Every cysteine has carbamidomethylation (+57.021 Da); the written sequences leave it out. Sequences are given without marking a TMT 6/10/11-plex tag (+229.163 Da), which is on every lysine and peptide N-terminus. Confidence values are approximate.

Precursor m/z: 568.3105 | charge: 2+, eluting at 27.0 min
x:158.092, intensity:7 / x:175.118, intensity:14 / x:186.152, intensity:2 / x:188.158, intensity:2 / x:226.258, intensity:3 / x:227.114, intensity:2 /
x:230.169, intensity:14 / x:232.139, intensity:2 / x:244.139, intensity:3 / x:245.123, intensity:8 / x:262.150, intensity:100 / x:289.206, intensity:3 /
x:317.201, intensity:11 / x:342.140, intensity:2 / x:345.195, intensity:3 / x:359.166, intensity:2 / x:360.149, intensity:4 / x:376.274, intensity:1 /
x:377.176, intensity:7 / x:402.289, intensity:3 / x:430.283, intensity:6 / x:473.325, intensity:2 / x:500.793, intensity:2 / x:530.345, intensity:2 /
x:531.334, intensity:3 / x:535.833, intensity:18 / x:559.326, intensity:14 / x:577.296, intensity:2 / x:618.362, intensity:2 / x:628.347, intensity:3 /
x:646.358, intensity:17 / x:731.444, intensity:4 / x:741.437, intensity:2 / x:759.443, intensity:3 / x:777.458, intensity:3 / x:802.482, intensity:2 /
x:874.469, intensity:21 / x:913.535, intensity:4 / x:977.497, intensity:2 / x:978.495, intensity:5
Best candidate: SLESIN(+0.98)SR
ID confidence: 0.99
PTMs: deamidation on N6 | Error: -1.7 ppm | Backbone bonds with an ion: 7 of 7 | From protein: Large ribosomal subunit protein eL30 (RPL30, P62888) | Measured neutral mass: 1134.606 Da | Order not shown by the fragments: none
Matched peaks: y1-NH3 at 158.09, y1 at 175.12, tag ion at 230.17, y2-H2O at 244.14, y2-NH3 at 245.12, y2 at 262.15, a1 at 289.21, b1 at 317.20, y3-H2O at 359.17, y3-NH3 at 360.15, y3 at 377.18, a2 at 402.29, b2 at 430.28, a3 at 531.33, b3 at 559.33, y5 at 577.30, a4 at 618.36, b4-H2O at 628.35, b4 at 646.36, a5 at 731.44, b5-H2O at 741.44, b5 at 759.44, b6 at 874.47

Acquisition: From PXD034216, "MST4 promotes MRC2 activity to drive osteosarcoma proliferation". Origin (species): Homo sapiens. Sample conditions: strain: SaOS-2; material: osteosarcoma cells; tmt mix: MST4 overexpression and empty vector control, three replicates each. Protein cleavage by trypsin. Setup: Orbitrap Fusion, HCD.